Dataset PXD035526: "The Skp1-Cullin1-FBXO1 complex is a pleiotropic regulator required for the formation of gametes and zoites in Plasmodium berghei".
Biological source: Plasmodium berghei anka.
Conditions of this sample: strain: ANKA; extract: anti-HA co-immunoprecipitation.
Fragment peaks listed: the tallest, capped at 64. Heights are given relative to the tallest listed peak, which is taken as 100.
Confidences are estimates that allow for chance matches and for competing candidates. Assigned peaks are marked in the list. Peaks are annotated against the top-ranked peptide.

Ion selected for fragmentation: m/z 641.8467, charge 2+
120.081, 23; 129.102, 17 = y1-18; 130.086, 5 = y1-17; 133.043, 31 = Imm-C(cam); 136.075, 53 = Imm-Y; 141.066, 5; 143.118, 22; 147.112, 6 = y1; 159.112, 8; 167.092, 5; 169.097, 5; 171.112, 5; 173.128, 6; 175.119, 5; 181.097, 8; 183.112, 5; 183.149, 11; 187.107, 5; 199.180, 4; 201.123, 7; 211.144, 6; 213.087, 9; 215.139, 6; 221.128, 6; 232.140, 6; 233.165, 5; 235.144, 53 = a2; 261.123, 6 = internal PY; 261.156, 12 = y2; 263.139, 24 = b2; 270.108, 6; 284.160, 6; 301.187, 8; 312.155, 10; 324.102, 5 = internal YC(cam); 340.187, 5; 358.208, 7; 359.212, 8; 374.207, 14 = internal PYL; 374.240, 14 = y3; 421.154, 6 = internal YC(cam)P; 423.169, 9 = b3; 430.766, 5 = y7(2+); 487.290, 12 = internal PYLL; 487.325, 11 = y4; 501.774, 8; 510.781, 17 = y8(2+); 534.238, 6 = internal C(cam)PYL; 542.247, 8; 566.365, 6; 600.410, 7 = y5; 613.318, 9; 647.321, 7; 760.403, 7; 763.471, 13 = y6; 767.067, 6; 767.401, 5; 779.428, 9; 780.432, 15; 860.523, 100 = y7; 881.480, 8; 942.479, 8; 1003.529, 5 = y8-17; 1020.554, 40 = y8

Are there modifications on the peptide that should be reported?
Yes, report carbamidomethylation on C3.

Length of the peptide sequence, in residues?
10 residues long.

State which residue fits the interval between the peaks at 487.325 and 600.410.
The interval measures 113.085 and matches leucine or isoleucine (L/I), residue mass 113.084.

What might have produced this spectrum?
VYC(cam)PYLLLNK [near certain]

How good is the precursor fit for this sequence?
The mass error is -0.2 ppm, as the calculated m/z is 641.8468.

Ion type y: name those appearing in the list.
y1, y2, y3, y4, y5, y6, y7 and y8.

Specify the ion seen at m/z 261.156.
That peak, m/z 261.156, is y2: the last 2 residues (NK), charge 1+.

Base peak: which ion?
m/z: 860.523 | Ion: y7 | Description: the last 7 residues (PYLLLNK), charge 1+